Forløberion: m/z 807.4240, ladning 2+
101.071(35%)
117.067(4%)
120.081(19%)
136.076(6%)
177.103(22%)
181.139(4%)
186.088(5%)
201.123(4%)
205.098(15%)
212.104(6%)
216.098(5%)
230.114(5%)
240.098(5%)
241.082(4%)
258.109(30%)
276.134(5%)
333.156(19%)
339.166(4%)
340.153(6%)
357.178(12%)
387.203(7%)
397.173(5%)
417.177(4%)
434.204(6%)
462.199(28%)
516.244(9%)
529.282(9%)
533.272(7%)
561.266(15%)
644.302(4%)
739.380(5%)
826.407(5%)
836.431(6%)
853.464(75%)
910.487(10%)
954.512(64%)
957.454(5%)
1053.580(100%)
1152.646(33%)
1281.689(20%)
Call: GFQEVVTPNIFNSR(+6)
How sure: 0.99
Calculated monoisotopic mass: 1612.8305 Da | Precursor error: +1.8 ppm | Intensity explained: 88% | Bonds covered: 8 of 13 | Protein: Threonine--tRNA ligase 1, cytoplasmic (TARS1, P26639) | Protein positions: 368-381 | Organism: Homo sapiens | Order taken from the database: G1-F2, P8-I10, F11-S13
Ions assigned:
101.071(35%) <imm Q>
117.067(4%) <?>
120.081(19%) <imm F>
136.076(6%) <?>
177.103(22%) <a2>
181.139(4%) <y1>
186.088(5%) <?>
201.123(4%) <int(VT)>
205.098(15%) <b2>
212.104(6%) <int(PN)>
216.098(5%) <?>
230.114(5%) <int(QE-CO)>
240.098(5%) <int(QE-H2O)>
241.082(4%) <?>
258.109(30%) <int(QE)>
276.134(5%) <int(FQ)>
333.156(19%) <b3>
339.166(4%) <int(QEV-H2O)>
340.153(6%) <?>
357.178(12%) <int(QEV)>
387.203(7%) <?>
397.173(5%) <?>
417.177(4%) <?>
434.204(6%) <a4>
462.199(28%) <b4>
516.244(9%) <?>
529.282(9%) <y4>
533.272(7%) <a5>
561.266(15%) <b5>
644.302(4%) <?>
739.380(5%) <y6-NH3>
826.407(5%) <?>
836.431(6%) <y7-NH3>
853.464(75%) <y7>
910.487(10%) <?>
954.512(64%) <y8>
957.454(5%) <?>
1053.580(100%) <y9>
1152.646(33%) <y10>
1281.689(20%) <y11>

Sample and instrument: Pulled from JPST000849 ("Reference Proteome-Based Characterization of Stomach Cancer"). The sample was prepared from Homo sapiens. Sample details: strain: MKN-45; material: cells; health: stomach cancer; fraction: fraction 7. Cleavage enzyme: trypsin. For these measurements the instrument was Q Exactive and fragmentation was done by HCD.